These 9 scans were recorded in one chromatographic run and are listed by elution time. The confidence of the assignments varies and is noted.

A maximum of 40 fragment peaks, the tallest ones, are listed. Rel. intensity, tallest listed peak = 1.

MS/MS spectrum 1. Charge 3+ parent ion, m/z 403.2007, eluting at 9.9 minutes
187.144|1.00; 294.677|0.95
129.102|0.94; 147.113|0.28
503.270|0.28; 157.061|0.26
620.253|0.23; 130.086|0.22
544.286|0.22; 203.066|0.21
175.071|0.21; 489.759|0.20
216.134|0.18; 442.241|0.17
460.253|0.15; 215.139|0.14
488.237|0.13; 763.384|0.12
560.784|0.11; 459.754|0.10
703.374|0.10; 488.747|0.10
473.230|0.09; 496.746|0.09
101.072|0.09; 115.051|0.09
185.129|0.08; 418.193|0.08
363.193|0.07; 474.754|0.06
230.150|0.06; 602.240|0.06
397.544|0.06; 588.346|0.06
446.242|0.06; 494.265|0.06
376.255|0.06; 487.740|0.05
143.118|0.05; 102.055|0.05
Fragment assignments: 129.102: y1-H2O+; 130.086: y1-NH3+; 147.113: y1+; 175.071: a2+; 203.066: b2+; 294.677: y5++; 418.193: internal-DSSK; 442.241: internal-DIRG; 459.754: y8++; 494.265: y9-H2O++; 503.270: y9++; 560.784: y10++; 588.346: y5+; 602.240: b6-H2O+; 620.253: b6+; 703.374: y6+
Peptide: SDSSKDIRGDK (prob. 99%)
Mods: none; Formula: C47H82N16O21; Mass error: -3.1 ppm; Protein: Egl nine homolog 1 (EGLN1, Q9GZT9); Neutral mass: 1206.580 Da

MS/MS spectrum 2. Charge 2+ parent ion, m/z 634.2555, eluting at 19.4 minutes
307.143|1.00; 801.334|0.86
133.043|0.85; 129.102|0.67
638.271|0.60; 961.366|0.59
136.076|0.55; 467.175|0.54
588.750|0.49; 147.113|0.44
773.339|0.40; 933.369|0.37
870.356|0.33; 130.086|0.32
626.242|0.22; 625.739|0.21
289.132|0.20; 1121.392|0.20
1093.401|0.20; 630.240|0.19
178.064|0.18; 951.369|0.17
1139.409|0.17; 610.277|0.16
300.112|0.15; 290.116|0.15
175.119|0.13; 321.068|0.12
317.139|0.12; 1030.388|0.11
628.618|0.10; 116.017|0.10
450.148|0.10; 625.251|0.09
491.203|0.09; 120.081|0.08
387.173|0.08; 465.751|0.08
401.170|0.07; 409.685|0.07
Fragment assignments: 120.081: imm(F); 129.102: y1-H2O+; 130.086: y1-NH3+; 133.043: a1+; 136.076: imm(Y); 147.113: y1+; 289.132: y2-H2O+; 290.116: y2-NH3+; 300.112: b2-NH3+; 307.143: y2+; 317.139: b2+; 321.068: internal-C[Carbamidomethyl]C[Carbamidomethyl]; 401.170: b6++; 450.148: y3-NH3+; 467.175: y3+; 491.203: b4+; 610.277: a5+; 625.251: precursor-H2O++; 625.739: precursor-NH3++; 626.242: precursor-NH3++ 13C; 630.240: y4+; 638.271: b5+; 773.339: a6+; 801.334: b6+; 933.369: a7+; 951.369: y7+; 961.366: b7+; 1093.401: a8+; 1121.392: b8+
Peptide: C[Carbamidomethyl]RSSFYC[Carbamidomethyl]C[Carbamidomethyl]K (prob. 99%)
Mods: carbamidomethylation on C1, carbamidomethylation on C7 and carbamidomethylation on C8; Formula: C51H78N16O16S3; Mass error: +1.6 ppm; Protein: Egl nine homolog 1 (EGLN1, Q9GZT9); Neutral mass: 1266.496 Da

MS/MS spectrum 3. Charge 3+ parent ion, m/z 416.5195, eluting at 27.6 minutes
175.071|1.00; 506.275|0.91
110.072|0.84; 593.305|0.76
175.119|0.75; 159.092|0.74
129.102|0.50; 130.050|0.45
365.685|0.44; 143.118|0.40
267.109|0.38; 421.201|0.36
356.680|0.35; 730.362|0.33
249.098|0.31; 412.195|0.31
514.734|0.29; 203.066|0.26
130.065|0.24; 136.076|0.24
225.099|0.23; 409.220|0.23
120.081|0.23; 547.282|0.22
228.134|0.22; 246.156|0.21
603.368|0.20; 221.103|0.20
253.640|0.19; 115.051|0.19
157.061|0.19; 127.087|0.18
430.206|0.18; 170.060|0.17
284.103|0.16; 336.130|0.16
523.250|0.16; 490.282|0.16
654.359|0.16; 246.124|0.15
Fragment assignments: 110.072: imm(H); 136.076: imm(Y); 159.092: imm(W); 175.071: a2+; 175.119: y1+; 203.066: b2+; 225.099: internal-HS; 246.156: y2+; 249.098: internal-EH-H2O; 253.640: y4++; 267.109: internal-EH; 356.680: y6-H2O++; 365.685: y6++; 409.220: y3+; 421.201: y7-H2O++; 430.206: y7++; 506.275: y4+; 514.734: y8-NH3++; 523.250: y8++; 593.305: y5+; 730.362: y6+
Peptide: DSWEHSPYAR (prob. 99%)
Mods: none; Formula: C55H74N16O18; Mass error: -0.0 ppm; Protein: RNA-binding protein 20 (RBM20, Q5T481); Neutral mass: 1246.537 Da

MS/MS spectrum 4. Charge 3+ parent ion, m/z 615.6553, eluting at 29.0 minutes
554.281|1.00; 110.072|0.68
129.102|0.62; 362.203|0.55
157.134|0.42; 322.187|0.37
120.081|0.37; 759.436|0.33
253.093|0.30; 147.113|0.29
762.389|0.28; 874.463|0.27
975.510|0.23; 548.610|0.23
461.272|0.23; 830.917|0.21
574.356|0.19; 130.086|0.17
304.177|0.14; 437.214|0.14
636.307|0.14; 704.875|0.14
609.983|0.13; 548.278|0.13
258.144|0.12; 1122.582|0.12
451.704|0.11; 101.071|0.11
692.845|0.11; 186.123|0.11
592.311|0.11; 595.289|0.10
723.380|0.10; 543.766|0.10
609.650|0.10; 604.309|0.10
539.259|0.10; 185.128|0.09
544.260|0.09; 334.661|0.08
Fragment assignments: 101.071: imm(Q); 110.072: imm(H); 120.081: imm(F); 129.102: y1-H2O+; 130.086: y1-NH3+; 147.113: y1+; 157.134: a2+; 185.128: b2+; 186.123: internal-GK; 253.093: internal-HD; 258.144: y2-NH3+; 304.177: b3-H2O+; 322.187: b3+; 362.203: y3+; 437.214: b4+; 461.272: y4+; 543.766: b10++; 554.281: y15+++; 574.356: y5+; 595.289: b6+; 609.650: precursor-H2O+++; 609.983: precursor-NH3+++; 636.307: b12++; 692.845: b13++; 704.875: y13++; 723.380: b7+; 759.436: y7+; 762.389: y14++; 830.917: y15++; 874.463: y8+; 975.510: y9+; 1122.582: y10+
Peptide: ALHDTGKFTDGQLVSQK (prob. 99%)
Mods: none; Formula: C80H129N23O27; Mass error: +0.7 ppm; Protein: Egl nine homolog 1 (EGLN1, Q9GZT9); Neutral mass: 1843.944 Da

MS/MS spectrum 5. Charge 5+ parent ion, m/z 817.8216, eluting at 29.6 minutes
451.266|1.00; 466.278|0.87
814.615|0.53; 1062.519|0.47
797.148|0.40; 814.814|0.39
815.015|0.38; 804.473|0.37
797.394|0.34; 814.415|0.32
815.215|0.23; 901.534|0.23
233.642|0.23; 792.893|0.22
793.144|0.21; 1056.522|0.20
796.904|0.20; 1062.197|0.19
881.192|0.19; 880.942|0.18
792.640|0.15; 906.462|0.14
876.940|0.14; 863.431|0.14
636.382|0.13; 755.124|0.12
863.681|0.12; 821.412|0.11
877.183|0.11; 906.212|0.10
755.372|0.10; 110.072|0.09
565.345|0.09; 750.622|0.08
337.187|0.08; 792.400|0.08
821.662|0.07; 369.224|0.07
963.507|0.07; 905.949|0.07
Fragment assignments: 110.072: imm(H); 233.642: y4++; 337.187: internal-APPA; 369.224: y3+; 451.266: y9++; 466.278: y4+; 565.345: y5+; 636.382: y6+; 804.473: y8+; 814.415: precursor-NH3^5; 814.615: precursor-NH3^5 13C; 814.814: precursor-NH3^5 13C2; 815.015: precursor-NH3^5 13C3; 901.534: y9+; 963.507: y20++; 1062.197: b30+++
Peptide: QDWKKHKLVC[Carbamidomethyl]QGSEGALGHGVGPHQHSGPAPPAAVPPPR (prob. 60%); alternatively none of these (prob. 40%)
Neutral mass: 4084.072 Da

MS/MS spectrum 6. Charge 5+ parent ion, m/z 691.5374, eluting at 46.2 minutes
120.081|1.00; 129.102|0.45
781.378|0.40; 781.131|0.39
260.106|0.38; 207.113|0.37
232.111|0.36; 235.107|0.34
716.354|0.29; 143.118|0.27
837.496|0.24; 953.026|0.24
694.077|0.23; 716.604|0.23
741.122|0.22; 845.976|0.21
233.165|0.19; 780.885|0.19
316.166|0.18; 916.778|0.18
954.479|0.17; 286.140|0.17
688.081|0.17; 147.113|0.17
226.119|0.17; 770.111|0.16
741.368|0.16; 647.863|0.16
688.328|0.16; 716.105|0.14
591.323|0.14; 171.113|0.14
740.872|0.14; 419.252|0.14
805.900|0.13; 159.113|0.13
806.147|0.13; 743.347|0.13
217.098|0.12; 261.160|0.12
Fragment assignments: 120.081: imm(F); 129.102: y1-H2O+; 147.113: y1+; 207.113: a2+; 217.098: b2-H2O+; 235.107: b2+; 286.140: internal-LGD; 316.166: b3-H2O+; 591.323: y10++; 647.863: y11++; 845.976: y15-NH3++; 916.778: y24+++; 954.479: y25+++
Peptide: FSVC[Carbamidomethyl]VLGDQQHC[Carbamidomethyl]DEAKAVDIPHMDIEALKK (prob. 60%); alternatively none of these (prob. 40%)
Neutral mass: 3452.651 Da

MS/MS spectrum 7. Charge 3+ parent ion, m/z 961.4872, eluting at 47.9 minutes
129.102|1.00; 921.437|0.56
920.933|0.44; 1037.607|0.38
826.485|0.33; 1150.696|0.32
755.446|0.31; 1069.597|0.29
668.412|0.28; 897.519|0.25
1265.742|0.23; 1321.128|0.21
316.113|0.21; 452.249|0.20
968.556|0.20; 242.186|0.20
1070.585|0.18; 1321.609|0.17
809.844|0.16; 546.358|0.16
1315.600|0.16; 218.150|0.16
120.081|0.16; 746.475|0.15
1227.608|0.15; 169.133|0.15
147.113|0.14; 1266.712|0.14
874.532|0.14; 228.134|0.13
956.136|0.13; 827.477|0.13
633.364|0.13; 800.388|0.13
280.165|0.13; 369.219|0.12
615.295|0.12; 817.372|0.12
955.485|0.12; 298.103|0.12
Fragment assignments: 129.102: y1-H2O+; 147.113: y1+; 242.186: b2+; 546.358: y5+; 615.295: b5+; 746.475: y7+; 809.844: b14++; 817.372: b7+; 874.532: y8+; 955.485: precursor-NH3+++; 1037.607: y9+; 1150.696: y10+
Peptide: LKEEDMAMNAQQDNILYQTVTGLKK at M+1 (prob. 90%)
Mods: none; Formula: C123H205N33O42S2; Protein: Serine/threonine-protein kinase RIO1 (RIOK1, Q9BRS2); Neutral mass: 2881.440 Da (M+1 peak)

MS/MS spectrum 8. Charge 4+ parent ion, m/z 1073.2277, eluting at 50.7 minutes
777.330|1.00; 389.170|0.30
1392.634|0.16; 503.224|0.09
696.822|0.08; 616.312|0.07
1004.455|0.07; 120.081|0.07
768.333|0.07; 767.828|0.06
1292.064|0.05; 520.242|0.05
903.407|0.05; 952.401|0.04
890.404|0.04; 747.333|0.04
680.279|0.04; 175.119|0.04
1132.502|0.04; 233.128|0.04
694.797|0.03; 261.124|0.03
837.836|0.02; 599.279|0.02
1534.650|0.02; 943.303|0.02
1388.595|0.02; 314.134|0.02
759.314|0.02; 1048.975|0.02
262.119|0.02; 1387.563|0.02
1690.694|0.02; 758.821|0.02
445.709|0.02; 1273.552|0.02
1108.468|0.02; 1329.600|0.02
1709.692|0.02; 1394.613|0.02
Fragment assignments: 120.081: imm(F); 175.119: y1+; 233.128: internal-PY-CO; 261.124: internal-PY; 262.119: internal-FN; 314.134: internal-SPE; 389.170: y7++; 445.709: y8++; 503.224: y5-NH3+; 520.242: y5+; 599.279: internal-PESWV; 680.279: y6+; 696.822: y12++; 747.333: y13++; 758.821: b13-H2O++; 759.314: y7-H2O+; 767.828: b13++; 768.333: b13++ 13C; 777.330: y7+; 890.404: y8+; 903.407: b16++; 952.401: b8+; 1004.455: y9+; 1108.468: b10-H2O+; 1132.502: y10+; 1273.552: b11+; 1387.563: b12+; 1392.634: y12+; 1534.650: b13+; 1690.694: b15-H2O+
Peptide: ELQDHSNQSSFNFSSPESWVNTTSSTPYQNIPC[Carbamidomethyl]NGSSR (prob. 90%)
Mods: carbamidomethylation on C33; Formula: C180H265N53O68S; Mass error: +4.4 ppm; Protein: Probable helicase with zinc finger domain (HELZ, P42694); Neutral mass: 4288.882 Da

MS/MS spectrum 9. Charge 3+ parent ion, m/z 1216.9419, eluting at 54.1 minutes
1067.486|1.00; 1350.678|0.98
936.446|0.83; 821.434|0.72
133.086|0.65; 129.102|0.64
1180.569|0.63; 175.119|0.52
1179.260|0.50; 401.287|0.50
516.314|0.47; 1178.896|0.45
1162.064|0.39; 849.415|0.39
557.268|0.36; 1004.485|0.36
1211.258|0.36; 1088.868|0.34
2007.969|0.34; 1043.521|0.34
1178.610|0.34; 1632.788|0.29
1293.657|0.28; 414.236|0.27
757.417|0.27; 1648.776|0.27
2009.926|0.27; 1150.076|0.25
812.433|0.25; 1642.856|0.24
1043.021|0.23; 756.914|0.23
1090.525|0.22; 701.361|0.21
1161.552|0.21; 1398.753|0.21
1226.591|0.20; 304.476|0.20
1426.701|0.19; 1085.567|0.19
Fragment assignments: 175.119: y1+; 401.287: y3+; 414.236: internal-GDKI; 516.314: y4+; 557.268: b5+; 756.914: b13++; 757.417: b13++ 13C; 812.433: b14-H2O++; 821.434: b14++; 849.415: y7+; 936.446: y8+; 1004.485: y18++; 1067.486: y9+; 1085.567: b9+; 1088.868: y29+++; 1150.076: b20++; 1161.552: y21++; 1180.569: y10+; 1211.258: precursor-NH3+++; 1293.657: y11+; 1350.678: y12+; 1632.788: y29++; 2007.969: y18+
Peptide: DIRGDKITWIEGKEPGC[Carbamidomethyl]ETIGLLMSSMDDLIR (prob. 99%)
Mods: carbamidomethylation on C17; Formula: C156H258N42O52S3; Mass error: +1.1 ppm; Protein: Egl nine homolog 1 (EGLN1, Q9GZT9); Neutral mass: 3647.804 Da

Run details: Derived from Homo sapiens. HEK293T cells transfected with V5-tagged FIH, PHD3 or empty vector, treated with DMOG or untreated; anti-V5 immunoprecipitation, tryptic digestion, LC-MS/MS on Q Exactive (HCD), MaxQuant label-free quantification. Proteolysis was carried out with trypsin. For these spectra the fragmentation method was HCD.